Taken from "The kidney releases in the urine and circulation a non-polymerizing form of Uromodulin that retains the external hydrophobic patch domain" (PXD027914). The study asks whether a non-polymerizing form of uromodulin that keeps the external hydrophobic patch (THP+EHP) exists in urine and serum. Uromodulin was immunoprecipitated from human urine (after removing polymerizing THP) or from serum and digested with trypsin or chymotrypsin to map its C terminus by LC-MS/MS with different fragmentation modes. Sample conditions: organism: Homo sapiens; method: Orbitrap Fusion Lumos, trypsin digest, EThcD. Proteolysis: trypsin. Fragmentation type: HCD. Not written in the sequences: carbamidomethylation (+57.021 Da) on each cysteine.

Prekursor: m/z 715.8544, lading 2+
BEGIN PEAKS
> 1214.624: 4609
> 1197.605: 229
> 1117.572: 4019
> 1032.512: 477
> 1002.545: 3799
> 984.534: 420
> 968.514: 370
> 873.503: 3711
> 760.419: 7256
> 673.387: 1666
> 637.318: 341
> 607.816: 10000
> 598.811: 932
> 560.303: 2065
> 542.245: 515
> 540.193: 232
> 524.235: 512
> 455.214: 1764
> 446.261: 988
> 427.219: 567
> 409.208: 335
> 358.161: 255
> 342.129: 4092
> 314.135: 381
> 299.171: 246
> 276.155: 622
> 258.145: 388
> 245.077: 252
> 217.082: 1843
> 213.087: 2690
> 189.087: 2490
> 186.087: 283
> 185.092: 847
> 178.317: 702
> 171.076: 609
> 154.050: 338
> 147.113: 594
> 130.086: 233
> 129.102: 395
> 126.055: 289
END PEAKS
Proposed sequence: SEPDELSINGLEK - 99%
Molecular formula: C60H99N15O25
Monoisotopic mass: 1429.6937 Da
Bond coverage: 10 of 12
Labelled peaks:
129.102,y1-H2O+
130.086,y1-NH3+
147.113,y1+
185.092,int(PD-CO)
189.087,a2+
213.087,int(PD)
217.082,b2+
245.077,int(DE)
258.145,y2-H2O+
276.155,y2+
314.135,b3+
342.129,int(EPD)
358.161,int(DEL)
446.261,y4+
455.214,int(PDEL)
540.193,b5-H2O+
542.245,int(PDELS)
560.303,y5+
598.811,y11-H2O++
607.816,y11++
673.387,y6+
760.419,y7+
873.503,y8+
984.534,y9-H2O+
1002.545,y9+
1117.572,y10+
1197.605,y11-NH3+
1214.624,y11+